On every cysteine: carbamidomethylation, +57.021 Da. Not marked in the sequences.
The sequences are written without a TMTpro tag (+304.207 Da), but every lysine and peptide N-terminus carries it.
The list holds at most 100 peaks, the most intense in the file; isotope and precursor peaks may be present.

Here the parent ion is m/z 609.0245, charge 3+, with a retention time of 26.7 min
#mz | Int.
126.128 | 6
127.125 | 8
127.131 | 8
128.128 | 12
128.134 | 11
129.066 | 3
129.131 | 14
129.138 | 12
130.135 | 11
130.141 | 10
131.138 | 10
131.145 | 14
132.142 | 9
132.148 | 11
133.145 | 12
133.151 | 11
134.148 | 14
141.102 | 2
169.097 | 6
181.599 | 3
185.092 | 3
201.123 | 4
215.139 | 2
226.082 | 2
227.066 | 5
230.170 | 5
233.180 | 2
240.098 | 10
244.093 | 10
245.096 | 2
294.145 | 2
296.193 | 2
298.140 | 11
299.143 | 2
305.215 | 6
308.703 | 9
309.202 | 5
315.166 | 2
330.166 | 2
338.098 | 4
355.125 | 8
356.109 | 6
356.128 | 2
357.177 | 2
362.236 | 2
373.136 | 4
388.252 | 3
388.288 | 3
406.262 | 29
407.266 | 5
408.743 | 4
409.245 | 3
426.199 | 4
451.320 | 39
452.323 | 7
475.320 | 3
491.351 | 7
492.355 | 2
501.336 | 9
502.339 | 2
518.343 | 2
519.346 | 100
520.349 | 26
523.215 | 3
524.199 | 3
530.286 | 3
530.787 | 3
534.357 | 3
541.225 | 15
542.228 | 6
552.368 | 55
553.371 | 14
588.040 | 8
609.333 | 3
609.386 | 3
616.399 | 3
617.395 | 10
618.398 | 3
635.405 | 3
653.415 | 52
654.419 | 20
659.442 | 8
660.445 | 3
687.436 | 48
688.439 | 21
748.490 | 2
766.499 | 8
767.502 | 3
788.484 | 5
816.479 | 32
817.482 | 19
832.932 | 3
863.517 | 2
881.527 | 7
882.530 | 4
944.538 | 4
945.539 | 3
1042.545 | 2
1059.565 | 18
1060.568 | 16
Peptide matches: {"TLPAEQDLTTK": "secure, 99%"}
Molecular formula: C68[13C]14H139N15[15N]4O26
Monoisotopic mass: 1824.0490 Da
Explained intensity: 86%
Backbone bonds with an ion: 10 of 10
Precursor neutral mass: 1824.052 Da
Stretches of unproven order: none
Peak assignments: 126.128 [reporter ion], 127.125 [reporter ion], 127.131 [reporter ion], 128.128 [reporter ion], 128.134 [reporter ion], 129.131 [reporter ion], 129.138 [reporter ion], 130.135 [reporter ion], 130.141 [reporter ion], 131.138 [reporter ion], 131.145 [reporter ion], 132.142 [reporter ion], 132.148 [reporter ion], 133.145 [reporter ion], 133.151 [reporter ion], 134.148 [reporter ion], 141.102 [internal-PA-28], 169.097 [internal-PA], 215.139 [internal-LT], 244.093 [internal-QD], 245.096 [internal-QD 13C], 298.140 [internal-PAE], 299.143 [internal-PAE 13C], 305.215 [whole tag], 330.166 [internal-DLT], 355.125 [internal-EQD-18], 356.128 [internal-EQD-18 13C], 357.177 [internal-QDL], 373.136 [internal-EQD], 406.262 [b1], 407.266 [b1 13C], 426.199 [internal-PAEQ], 451.320 [y1], 452.323 [y1 13C], 491.351 [a2], 492.355 [a2 13C], 501.336 [b2-18], 502.339 [b2-18 13C], 519.346 [b2], 520.349 [b2 13C], 534.357 [y2-18], 541.225 [internal-PAEQD], 542.228 [internal-PAEQD 13C], 552.368 [y2], 553.371 [y2 13C], 616.399 [b3], 635.405 [y3-18], 653.415 [y3], 654.419 [y3 13C], 659.442 [a4], 660.445 [a4 13C], 687.436 [b4], 688.439 [b4 13C], 748.490 [y4-18], 766.499 [y4], 767.502 [y4 13C], 788.484 [a5], 816.479 [b5], 817.482 [b5 13C], 863.517 [y5-18], 881.527 [y5], 882.530 [y5 13C], 944.538 [b6], 945.539 [b6 13C], 1042.545 [b7-17], 1059.565 [b7], 1060.568 [b7 13C]

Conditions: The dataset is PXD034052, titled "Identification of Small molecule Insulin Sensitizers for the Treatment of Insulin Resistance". This sample is of Mus musculus origin. Sample conditions: multiplex: pooled TMTpro-16plex channels of mixed experimental conditions. The protease here was trypsin. The measurements used Orbitrap Eclipse as the mass spectrometer and HCD for fragmentation.